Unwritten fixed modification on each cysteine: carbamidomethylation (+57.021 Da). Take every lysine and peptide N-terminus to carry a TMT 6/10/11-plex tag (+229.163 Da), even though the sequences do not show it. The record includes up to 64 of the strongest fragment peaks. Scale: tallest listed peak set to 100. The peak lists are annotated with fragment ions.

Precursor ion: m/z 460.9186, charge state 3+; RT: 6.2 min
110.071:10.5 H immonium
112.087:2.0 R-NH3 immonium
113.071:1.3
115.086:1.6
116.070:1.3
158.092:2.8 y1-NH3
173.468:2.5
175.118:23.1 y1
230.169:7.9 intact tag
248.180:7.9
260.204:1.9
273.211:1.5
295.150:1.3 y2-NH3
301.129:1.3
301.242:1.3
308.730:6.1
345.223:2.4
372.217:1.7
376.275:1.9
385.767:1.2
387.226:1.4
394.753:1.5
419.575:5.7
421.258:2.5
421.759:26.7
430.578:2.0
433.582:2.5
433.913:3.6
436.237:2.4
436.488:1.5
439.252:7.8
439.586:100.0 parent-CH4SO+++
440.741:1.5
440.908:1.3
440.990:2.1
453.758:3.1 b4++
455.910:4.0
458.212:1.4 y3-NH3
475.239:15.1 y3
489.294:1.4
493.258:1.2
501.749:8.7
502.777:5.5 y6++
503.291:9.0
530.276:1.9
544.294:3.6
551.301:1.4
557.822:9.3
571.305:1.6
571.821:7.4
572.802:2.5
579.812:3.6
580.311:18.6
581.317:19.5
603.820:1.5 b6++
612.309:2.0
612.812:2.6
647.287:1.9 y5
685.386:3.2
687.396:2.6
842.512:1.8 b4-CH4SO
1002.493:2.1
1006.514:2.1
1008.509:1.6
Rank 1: M(ox)KGDYHR
Assignment confidence: secure, 98%
Lower-ranked matches: none close
Modified residues: oxidation on M1; Chemical formula: C54[13C]8H99N15[15N]2O16S; Precursor error: -3.3 ppm; Intensity explained: 46%; Bonds covered: 4 of 6; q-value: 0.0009; Observed mass: 1379.734 Da; Residues whose order the peaks leave open: G3-D4, Y5-H6

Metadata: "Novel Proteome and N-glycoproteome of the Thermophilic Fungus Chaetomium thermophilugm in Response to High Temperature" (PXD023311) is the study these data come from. The sample analysed here came from Thermochaetoides thermophila. Sample details: strain: CGMCC 3.17990; material: mycelium; medium: CCM medium; time: 3 days growth; temperature: 30, 50 and 55 °C mixed in one TMT set; fraction: 7. The peptides result from digestion with trypsin. For these measurements the instrument was Q Exactive Plus and fragmentation was done by HCD.